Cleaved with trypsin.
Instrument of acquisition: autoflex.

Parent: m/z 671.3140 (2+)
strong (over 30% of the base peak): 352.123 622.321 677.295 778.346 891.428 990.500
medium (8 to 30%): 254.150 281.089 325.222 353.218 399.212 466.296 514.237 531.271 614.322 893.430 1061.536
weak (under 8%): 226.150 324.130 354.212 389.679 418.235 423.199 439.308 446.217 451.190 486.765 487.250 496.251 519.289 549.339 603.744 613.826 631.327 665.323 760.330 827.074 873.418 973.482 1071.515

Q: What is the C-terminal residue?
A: R (arginine).

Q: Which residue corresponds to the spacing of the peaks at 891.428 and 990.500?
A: The match is valine (V): gap 99.072, residue mass 99.068.

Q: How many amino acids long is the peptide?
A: Residues: 11.

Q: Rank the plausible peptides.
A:
#1 S[+79.9663]LAVLTYDHSR: 99%

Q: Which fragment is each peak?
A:
ion	m/z
y3	399.212
y4	514.237
y5	677.295
y6	778.346
y6^2	389.679
y7	891.428
y7^2	446.217
y8	990.500
y9	1061.536
y9^2	531.271
b2	281.089
b3	352.123
b4	451.190
b6	665.323
y6-18	760.330
y7-18	873.418
y8-17	973.482
b3-98	254.150
b4-98	353.218
b5-98	466.296
a3	324.130
a4	423.199
precursor-98^2	622.321

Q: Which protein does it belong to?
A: Receptor-type tyrosine-protein phosphatase N2 (PTPRN2, Q92932), residues 776 to 786.

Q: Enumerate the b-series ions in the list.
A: b2, b3, b4 and b6.

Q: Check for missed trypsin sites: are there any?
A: Zero.